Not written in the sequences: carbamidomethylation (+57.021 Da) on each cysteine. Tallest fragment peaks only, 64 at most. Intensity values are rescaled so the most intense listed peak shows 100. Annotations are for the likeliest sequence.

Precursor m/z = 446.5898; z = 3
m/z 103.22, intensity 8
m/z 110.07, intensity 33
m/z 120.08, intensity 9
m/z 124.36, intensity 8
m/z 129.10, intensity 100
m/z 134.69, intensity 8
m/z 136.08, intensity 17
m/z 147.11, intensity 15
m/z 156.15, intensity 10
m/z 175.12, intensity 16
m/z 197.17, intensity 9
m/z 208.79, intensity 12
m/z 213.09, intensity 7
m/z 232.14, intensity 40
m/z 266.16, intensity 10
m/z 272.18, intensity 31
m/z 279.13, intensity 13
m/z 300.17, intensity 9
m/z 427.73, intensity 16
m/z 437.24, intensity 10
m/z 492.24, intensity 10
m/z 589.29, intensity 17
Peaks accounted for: 110.07 = Imm-H | 175.12 = y1 | 232.14 = y2 | 427.73 = y7 2+ | 589.29 = y5
Best match: KLLEHKEIDGR
Conf.: firm
Chemical formula: C58H100N18O18; Monoisotopic mass: 1336.7463 Da; Intensity explained: 30%; Bonds covered: 4 of 10; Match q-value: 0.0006; Observed mass: 1336.748 Da; Residues the ladder does not order: K1-E4, H5-K6, E7-D9

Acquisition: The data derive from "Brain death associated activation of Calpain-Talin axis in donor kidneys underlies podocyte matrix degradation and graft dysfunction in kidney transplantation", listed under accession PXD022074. The sample comes from Homo sapiens. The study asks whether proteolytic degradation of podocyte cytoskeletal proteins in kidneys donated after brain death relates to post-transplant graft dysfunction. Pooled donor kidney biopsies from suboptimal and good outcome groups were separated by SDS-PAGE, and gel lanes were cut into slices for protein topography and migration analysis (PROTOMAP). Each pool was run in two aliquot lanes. The sample: run type: fraction series; material: kidney cortex biopsy, pooled; fraction: gel slice 15. Digested with trypsin. The instrument was Q Exactive HF.